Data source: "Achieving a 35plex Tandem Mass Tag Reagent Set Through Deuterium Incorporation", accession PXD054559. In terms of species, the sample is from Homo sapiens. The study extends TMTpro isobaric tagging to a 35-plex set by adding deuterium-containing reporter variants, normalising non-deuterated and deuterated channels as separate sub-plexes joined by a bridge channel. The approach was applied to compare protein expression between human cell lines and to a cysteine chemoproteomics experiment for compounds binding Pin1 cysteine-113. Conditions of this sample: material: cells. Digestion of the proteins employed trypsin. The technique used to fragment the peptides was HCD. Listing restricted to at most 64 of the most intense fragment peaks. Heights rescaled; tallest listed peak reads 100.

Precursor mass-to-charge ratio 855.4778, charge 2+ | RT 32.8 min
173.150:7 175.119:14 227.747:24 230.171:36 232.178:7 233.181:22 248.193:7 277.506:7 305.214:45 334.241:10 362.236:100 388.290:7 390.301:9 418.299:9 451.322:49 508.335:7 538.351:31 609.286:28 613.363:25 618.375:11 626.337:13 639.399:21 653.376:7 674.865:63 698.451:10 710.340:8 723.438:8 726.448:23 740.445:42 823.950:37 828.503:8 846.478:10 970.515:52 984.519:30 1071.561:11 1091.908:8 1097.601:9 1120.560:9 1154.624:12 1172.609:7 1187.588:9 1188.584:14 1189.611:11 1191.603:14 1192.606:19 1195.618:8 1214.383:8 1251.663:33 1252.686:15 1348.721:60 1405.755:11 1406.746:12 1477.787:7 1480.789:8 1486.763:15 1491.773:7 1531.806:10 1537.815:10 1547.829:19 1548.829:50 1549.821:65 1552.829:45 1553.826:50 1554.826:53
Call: (+304.21)-GPPGLEDTTSK(+304.21) [0.99]
Formula: C62[13C]14H126N14[15N]4O25
Monoisotopic mass: 1708.9493 Da
Protein: Ubiquitin carboxyl-terminal hydrolase 19 (USP19, O94966)
Location: 13-23
Taxon: Homo sapiens
Observed mass: 1708.941 Da
Residues the ladder does not order: E6-D7
Identified fragments:
mz,ion
362.236,b1
674.865,y10(2+)
1348.721,y10
970.515,b7
451.322,y1
305.214,tag ion
740.445,y4
1251.663,y9
538.351,y2
984.519,y6
609.286,int PPGLED
613.363,b4
726.448,b5
639.399,y3
626.337,y9(2+)
1154.624,y8
1071.561,b8
698.451,a5
846.478,p-18(2+)
334.241,a1
1097.601,y7
1172.609,b9